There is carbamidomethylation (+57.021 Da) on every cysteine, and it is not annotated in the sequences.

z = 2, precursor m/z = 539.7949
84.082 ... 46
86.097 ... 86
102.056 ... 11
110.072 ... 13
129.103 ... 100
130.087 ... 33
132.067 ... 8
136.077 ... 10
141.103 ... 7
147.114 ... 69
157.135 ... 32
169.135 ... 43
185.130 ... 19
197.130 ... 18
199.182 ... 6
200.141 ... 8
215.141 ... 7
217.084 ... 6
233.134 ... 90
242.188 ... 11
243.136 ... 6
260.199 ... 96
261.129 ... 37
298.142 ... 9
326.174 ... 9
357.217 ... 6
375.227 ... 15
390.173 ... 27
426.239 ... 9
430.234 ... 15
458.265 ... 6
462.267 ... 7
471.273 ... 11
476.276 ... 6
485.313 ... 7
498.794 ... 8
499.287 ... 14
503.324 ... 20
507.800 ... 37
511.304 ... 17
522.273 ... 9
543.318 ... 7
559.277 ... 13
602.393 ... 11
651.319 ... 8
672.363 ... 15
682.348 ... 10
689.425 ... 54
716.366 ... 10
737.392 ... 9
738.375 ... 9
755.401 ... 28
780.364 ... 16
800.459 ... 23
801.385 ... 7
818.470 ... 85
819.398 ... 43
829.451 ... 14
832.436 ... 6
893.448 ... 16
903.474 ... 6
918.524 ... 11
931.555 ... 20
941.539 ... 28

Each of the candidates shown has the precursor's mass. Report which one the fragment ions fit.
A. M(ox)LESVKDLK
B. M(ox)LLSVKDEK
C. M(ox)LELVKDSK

Final answer: A, M(ox)LESVKDLK.

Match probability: 99%
Matched peaks: immonium K-NH3 at 84.082, immonium L/I at 86.097, immonium E at 102.056, y1-H2O at 129.103, y1-NH3 at 130.087, y1 at 147.114, b2-CH4SO at 197.130, internal-LE-CO at 215.141, internal-ES at 217.084, a2 at 233.134, y2-H2O at 242.188, internal-LE at 243.136, y2 at 260.199, b2 at 261.129, b3-CH4SO at 326.174, y3-H2O at 357.217, y3 at 375.227, b3 at 390.173, internal-SVKD at 430.234, y4-H2O at 485.313, y4 at 503.324, parent-CH4SO++ at 507.800, y5 at 602.393, y6 at 689.425, b7-CH4SO at 755.401, y7-H2O at 800.459, b7-H2O at 801.385, y7 at 818.470, b7 at 819.398, y8 at 931.555